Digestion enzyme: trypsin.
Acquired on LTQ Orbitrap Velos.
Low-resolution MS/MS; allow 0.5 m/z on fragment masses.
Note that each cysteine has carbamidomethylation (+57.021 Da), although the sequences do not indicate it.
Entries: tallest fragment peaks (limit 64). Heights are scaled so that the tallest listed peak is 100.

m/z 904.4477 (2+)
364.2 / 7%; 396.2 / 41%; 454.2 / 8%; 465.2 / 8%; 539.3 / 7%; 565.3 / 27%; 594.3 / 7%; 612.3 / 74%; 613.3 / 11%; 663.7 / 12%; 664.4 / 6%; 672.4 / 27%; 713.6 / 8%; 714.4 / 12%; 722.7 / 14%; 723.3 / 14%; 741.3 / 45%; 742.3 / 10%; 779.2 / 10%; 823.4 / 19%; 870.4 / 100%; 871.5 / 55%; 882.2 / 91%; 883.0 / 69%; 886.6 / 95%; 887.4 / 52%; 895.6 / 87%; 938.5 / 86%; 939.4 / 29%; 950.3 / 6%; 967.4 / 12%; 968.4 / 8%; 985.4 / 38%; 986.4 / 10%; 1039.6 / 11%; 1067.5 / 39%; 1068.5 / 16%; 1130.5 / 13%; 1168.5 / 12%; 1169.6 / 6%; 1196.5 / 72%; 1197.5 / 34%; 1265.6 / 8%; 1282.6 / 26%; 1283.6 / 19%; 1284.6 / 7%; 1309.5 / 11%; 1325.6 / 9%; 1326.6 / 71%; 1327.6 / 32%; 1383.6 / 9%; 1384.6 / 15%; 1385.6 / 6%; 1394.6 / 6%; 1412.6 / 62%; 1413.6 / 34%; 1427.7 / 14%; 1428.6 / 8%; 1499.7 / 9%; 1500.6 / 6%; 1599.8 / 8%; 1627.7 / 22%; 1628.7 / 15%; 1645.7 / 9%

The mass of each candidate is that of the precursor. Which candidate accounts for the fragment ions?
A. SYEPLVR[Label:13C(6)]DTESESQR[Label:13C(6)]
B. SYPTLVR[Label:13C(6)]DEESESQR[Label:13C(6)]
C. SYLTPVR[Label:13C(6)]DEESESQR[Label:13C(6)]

C fits best.

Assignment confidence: 0.99
What each peak is: b3 364.2, y3 396.2, b4 465.2, y9-H2O²⁺ 565.3, y5-H2O 594.3, y5 612.3, y5+i 613.3, y11²⁺ 672.4, y6-H2O or y12²⁺ 723.3, y6 741.3, y6+i 742.3, b7 823.4, y7 870.4, y7+i 871.5, precursor-H2O²⁺ 895.6, b8 938.5, b8+i 939.4, y8-H2O 967.4, y8 985.4, y8+i 986.4, b9 1067.5, b9+i 1068.5, y9-NH3 1130.5, a10 1168.5, b10 1196.5, b10+i 1197.5, b11-H2O 1265.6, y11-H2O 1325.6, y11-NH3 1326.6, y11-NH3+i 1327.6, a12 1384.6, b12-H2O 1394.6, b12 1412.6, b12+i 1413.6, y12-NH3 1427.7, y12-NH3+i 1428.6, b13 1499.7, b13+i 1500.6, a14 1599.8, b14 1627.7, b14+i 1628.7